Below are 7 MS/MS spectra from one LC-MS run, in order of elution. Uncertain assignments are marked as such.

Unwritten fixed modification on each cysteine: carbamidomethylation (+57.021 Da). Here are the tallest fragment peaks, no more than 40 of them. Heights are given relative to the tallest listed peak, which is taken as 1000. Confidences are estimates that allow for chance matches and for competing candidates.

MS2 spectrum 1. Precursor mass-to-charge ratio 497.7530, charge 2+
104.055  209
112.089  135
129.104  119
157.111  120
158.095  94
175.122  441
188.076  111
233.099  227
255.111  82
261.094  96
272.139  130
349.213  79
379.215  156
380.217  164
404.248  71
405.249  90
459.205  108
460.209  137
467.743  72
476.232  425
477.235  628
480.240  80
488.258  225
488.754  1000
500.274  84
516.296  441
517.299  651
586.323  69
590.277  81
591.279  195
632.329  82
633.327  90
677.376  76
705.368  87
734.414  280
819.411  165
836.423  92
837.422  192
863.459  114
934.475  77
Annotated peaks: 349.213: y3, 734.414: y7, 863.459: y8, 261.094: b2, 129.104: y1-H2O, 233.099: a2, 488.754: precursor-H2O^2+, 104.055: immonium M
Interpretation: MEGQSLTTK - 90%
Mass error: +11.4 ppm | Matched intensity: 27% | Residues whose order the peaks leave open: G3-L6, T7-K9

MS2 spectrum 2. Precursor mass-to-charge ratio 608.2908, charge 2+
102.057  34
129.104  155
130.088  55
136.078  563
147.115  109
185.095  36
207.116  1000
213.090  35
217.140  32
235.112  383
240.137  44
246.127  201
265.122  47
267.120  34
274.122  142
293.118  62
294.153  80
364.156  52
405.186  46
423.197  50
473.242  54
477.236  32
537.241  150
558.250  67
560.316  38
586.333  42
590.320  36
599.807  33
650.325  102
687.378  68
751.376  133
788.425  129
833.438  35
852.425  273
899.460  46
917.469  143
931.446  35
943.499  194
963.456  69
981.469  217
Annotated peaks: 147.115: y1, 294.153: y2, 423.197: y3, 537.241: y4, 650.325: y5, 751.376: y6, 852.425: y7, 981.469: y8, 235.112: b2, 364.156: b3, 129.104: y1-H2O, 130.088: y1-NH3, 405.186: y3-H2O, 473.242: y4-CH4SO, 687.378: y6-CH4SO, 788.425: y7-CH4SO, 917.469: y8-CH4SO, 963.456: y8-H2O, 207.116: a2, 265.122: int(YE-CO), 293.118: int(YE), 102.057: immonium E, 136.078: immonium Y
Interpretation: AYETTLNEM(ox)K - 99%
Mass error: +14.9 ppm | Matched intensity: 79% | Species: Brochothrix thermosphacta | Residues whose order the peaks leave open: A1-Y2

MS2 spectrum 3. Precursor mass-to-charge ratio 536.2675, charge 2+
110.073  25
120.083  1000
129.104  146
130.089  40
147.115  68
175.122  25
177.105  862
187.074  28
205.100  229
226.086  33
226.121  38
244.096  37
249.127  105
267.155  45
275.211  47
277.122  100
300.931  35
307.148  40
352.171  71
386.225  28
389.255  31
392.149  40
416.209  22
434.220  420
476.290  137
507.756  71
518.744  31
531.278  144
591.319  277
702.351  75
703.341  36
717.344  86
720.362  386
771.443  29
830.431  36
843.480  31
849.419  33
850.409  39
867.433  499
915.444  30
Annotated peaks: 147.115: y1, 275.211: y2, 389.255: y3, 476.290: y4, 591.319: y5, 720.362: y6, 867.433: y7, 434.220: y7^2+, 507.756: y8^2+, 205.100: b2, 352.171: b3, 129.104: y1-H2O, 130.089: y1-NH3, 702.351: y6-H2O, 703.341: y6-NH3, 849.419: y7-H2O, 850.409: y7-NH3, 177.105: a2, 249.127: int(FE-CO), 277.122: int(FE), 392.149: int(FED), 120.083: immonium F
Interpretation: GFFEDSNKK - 99%
Mass error: +16.0 ppm | Matched intensity: 86% | Species: Brochothrix thermosphacta | Residues whose order the peaks leave open: none

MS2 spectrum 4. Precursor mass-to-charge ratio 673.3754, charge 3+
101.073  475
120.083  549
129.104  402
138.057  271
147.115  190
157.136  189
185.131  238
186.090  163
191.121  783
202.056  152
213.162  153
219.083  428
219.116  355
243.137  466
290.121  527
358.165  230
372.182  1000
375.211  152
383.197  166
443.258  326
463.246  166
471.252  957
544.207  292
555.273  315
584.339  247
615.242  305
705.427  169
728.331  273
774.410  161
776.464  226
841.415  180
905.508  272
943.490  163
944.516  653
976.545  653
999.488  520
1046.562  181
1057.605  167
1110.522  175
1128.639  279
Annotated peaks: 147.115: y1, 705.427: y6, 776.464: y7, 905.508: y8, 976.545: y9, 186.090: b2, 943.490: b9, 129.104: y1-H2O, 1057.605: y10-H2O, 463.246: b9-H2O^2+
Interpretation: ANKTDLVNSVAEATELSKK - 90%
Mass error: +17.4 ppm | Matched intensity: 19% | Species: Brochothrix thermosphacta | Residues whose order the peaks leave open: A1-N2, K3-S9, T14-K18

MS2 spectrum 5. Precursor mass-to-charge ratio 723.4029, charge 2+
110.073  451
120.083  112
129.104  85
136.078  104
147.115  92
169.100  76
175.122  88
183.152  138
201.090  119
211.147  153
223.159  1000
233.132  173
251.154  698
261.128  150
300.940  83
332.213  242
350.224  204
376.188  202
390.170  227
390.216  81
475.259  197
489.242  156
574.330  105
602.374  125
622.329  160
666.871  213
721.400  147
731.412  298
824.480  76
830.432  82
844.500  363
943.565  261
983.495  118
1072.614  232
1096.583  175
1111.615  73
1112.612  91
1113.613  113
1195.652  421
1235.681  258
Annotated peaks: 147.115: y1, 376.188: y3, 475.259: y4, 622.329: y5, 721.400: y6, 983.495: y8, 1096.583: y9, 1195.652: y10, 251.154: b2, 350.224: b3, 824.480: b7, 129.104: y1-H2O, 332.213: b3-H2O, 223.159: a2, 110.073: immonium H, 120.083: immonium F
Interpretation: HIVLFDVFVNDK - 99%
Mass error: +13.7 ppm | Matched intensity: 54% | Species: Brochothrix thermosphacta | Residues whose order the peaks leave open: H1-I2, F5-D6, N10-D11
Probably co-isolated: IPYEVLEVISQR/2 at m/z 723.41, with 175.122: y1, 211.147: b2, 390.216: y3, 602.374: y5, 731.412: y6, 844.500: y7, 943.565: y8, 1072.614: y9, 1235.681: y10

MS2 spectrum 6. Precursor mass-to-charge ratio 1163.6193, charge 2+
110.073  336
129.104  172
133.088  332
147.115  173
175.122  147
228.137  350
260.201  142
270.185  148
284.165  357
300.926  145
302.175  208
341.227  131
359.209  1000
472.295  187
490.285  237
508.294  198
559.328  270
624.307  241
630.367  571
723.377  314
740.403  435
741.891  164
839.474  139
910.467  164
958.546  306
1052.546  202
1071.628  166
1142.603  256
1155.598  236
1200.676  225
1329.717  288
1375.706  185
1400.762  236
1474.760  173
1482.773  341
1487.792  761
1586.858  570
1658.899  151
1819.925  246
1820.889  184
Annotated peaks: 147.115: y1, 110.073: immonium H
Interpretation: AHSIIVLAEGVMSGPAFAAELDK - 60%

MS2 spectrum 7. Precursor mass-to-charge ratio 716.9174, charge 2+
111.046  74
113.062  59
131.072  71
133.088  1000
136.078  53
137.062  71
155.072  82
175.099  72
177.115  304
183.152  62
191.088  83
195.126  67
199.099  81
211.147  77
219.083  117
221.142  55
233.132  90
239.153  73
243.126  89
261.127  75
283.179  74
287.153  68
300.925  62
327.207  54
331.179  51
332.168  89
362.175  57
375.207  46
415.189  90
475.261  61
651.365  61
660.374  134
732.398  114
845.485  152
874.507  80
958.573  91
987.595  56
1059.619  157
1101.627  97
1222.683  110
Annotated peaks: 732.398: y6, 845.485: y7, 958.573: y8, 1059.619: y9, 1222.683: y10, 660.374: y11^2+, 211.147: b2, 475.261: b4, 651.365: y11-H2O^2+, 183.152: a2, 362.175: int(PYT), 136.078: immonium Y
Interpretation: IPYTLIEELVSR - 99%
Mass error: +16.0 ppm | Matched intensity: 26% | Residues whose order the peaks leave open: E7-R12

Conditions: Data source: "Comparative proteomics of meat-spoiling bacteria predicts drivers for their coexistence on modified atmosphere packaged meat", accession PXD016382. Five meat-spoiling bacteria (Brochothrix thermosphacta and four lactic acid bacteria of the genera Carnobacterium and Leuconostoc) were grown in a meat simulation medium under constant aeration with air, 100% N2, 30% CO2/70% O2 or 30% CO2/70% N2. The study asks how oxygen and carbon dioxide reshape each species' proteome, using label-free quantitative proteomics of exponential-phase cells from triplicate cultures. Sample details: material: bacterial cells; medium: meat simulation medium; time: exponential growth phase. Proteolysis was carried out with trypsin. The measurements used Q Exactive HF-X as the mass spectrometer and HCD for fragmentation.